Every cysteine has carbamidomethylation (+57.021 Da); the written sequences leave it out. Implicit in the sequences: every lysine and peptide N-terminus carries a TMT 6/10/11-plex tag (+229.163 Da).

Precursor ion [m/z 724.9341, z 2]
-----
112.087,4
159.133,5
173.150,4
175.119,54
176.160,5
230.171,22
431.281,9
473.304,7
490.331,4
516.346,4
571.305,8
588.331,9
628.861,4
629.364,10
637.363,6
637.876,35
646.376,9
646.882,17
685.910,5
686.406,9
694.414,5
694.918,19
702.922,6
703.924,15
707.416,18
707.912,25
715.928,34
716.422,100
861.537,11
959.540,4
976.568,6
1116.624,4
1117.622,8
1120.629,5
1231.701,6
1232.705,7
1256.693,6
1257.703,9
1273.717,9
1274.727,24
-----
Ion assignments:
m/z 716.422: parent-NH3 2+
m/z 175.119: y1
m/z 637.876: b7 2+
m/z 715.928: parent-H2O 2+
m/z 230.171: cleaved tag
m/z 861.537: y5
m/z 629.364: b7-NH3 2+
m/z 588.331: b3
m/z 571.305: b3-NH3
m/z 473.304: b2
m/z 976.568: y6
m/z 112.087: R-NH3 immonium
m/z 959.540: y6-NH3
Top hit: SRN[Deamidated]LTKDR
Assignment confidence: 0.40

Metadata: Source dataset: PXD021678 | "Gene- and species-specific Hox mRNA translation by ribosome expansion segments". Organism: Mus musculus. The study asks how a stem-loop in the 5' UTR of mouse Hoxa9 mRNA recruits ribosomes through rRNA expansion segment ES9S. RNA-protein complexes were pulled down with 4xS1m-aptamer fusion RNAs (Hoxa9 elements P3 and P4 in C3H/10T1/2 cell lysate; Hoxa9 IRES180 and an unrelated viral IRES in E11.5 embryo lysate) against an aptamer-only control, and quantified by TMT 6plex. Sample details: strain: C3H/10T1/2; material: cell lysate; extract: 4xS1m aptamer RNA pulldown, RNase A eluate. Proteolysis was carried out with trypsin. Acquisition details: instrument LTQ Orbitrap Elite, fragmentation HCD.